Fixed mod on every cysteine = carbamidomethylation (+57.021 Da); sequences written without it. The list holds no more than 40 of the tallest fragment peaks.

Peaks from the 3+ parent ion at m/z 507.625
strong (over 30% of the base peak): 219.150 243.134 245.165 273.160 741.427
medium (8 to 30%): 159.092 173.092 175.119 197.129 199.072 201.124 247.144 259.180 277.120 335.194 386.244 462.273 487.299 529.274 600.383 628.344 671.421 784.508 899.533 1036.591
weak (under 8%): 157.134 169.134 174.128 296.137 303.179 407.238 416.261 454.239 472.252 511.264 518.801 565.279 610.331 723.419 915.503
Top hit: TAALQHDLALALQR
Certainty: very strong
Monoisotopic mass: 1519.8471 Da; Intensity explained: 18%; Bond coverage: 10 of 13; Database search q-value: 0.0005; Species: Bombyx mori
Ions assigned:
173.09,b2
175.12,y1
303.18,y2
416.26,y3
487.30,y4
518.80,y9^2+
600.38,y5
671.42,y6
784.51,y7
899.53,y8
1036.59,y9

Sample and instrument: This one is from Bombyx mori. Enzyme used for proteolysis: trypsin. Fragment spectra were generated by HCD and measured on Orbitrap Exploris 480.